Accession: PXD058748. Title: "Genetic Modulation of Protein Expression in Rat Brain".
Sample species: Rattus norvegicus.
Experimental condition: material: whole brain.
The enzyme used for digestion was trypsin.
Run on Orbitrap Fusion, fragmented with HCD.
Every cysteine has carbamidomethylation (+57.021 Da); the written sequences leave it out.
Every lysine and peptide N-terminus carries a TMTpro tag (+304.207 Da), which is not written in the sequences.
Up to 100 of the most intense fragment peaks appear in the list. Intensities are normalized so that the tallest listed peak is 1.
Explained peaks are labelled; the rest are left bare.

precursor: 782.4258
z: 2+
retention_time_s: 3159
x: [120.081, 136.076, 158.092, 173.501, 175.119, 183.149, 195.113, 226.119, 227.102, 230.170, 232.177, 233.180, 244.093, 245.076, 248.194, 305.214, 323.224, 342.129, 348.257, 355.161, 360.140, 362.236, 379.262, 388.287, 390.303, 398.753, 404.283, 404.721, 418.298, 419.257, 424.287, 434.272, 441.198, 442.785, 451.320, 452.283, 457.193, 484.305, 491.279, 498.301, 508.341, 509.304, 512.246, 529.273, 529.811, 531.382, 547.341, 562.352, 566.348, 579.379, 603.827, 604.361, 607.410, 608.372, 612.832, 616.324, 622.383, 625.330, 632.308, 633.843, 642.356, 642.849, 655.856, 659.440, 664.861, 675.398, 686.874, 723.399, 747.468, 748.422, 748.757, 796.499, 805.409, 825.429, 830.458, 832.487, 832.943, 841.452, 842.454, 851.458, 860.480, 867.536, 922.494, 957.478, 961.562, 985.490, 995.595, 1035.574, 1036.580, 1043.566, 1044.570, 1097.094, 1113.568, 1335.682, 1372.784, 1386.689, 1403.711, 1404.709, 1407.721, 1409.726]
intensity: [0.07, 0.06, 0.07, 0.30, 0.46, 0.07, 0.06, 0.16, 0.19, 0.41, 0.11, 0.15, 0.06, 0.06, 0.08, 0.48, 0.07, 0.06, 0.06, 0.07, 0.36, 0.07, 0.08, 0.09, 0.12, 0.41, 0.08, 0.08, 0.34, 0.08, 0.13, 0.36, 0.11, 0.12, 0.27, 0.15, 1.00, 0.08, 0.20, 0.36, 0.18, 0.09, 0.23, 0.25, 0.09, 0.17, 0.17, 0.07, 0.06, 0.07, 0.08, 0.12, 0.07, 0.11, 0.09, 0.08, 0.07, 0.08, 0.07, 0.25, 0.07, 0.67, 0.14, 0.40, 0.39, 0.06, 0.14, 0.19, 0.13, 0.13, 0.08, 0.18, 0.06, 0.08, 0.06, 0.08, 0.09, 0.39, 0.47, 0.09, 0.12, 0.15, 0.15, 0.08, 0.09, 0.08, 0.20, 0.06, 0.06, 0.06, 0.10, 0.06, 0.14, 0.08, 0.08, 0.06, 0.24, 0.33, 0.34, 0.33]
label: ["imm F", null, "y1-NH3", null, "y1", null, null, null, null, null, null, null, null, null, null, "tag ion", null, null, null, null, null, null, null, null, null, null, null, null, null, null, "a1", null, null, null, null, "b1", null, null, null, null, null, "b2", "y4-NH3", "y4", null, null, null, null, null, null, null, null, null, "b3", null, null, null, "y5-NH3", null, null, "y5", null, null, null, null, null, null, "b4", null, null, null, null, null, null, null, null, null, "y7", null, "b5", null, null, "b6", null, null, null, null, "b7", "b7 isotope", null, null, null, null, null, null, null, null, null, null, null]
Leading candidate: FGVDQALPQER
Conf.: firm
Calculated mass: 1562.8377 Da
Cleavages seen: 8 of 10
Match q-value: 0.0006
From protein: Disco-interacting protein 2 homolog C (Dip2c, D3ZZB0)
Protein positions: 108-118
Precursor neutral mass: 1562.837 Da